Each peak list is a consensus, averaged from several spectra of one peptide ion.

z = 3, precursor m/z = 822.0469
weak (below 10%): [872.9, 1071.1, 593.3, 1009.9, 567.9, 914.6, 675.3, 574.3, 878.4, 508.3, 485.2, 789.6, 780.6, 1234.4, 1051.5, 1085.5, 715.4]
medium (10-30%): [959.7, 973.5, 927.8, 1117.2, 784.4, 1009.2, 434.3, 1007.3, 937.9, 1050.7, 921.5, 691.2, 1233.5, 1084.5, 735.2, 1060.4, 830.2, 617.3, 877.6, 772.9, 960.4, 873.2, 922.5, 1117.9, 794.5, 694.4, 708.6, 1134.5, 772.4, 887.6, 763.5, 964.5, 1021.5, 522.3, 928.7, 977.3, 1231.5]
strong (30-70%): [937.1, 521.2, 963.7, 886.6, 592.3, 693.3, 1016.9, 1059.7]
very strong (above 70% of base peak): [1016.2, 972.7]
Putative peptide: RYAEEGADELVFYDITASSDGR (99%)
Modifications: none; Elemental formula: C106H158N28O40; Share of listed intensity explained: 60%; Backbone bonds with an ion: 11 of 21
Ion assignments: {"y4": 434.3, "y5": 521.2, "y5 13C": 522.3, "b10^2": 567.9, "y6-H2O": 574.3, "y6": 592.3, "y6 13C": 593.3, "b11^2": 617.3, "y7-H2O": 675.3, "y7": 693.3, "y7 13C": 694.4, "b13-H2O^2": 763.5, "b13^2": 772.4, "b15-H2O^2": 877.6, "b15^2": 886.6, "y9": 921.5, "b16^2": 937.1, "b17-H2O^2": 963.7, "b17^2": 972.7, "b18^2": 1016.2, "b9": 1021.5, "b19^2": 1059.7, "y10": 1084.5, "y10 13C": 1085.5, "b20^2": 1117.2, "b10": 1134.5, "y11": 1231.5, "b11": 1233.5, "b11 13C": 1234.4}

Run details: The sample was sourced from Escherichia coli. The experiment used CID for fragmentation. MS2 resolution: low (0.5 m/z tolerance).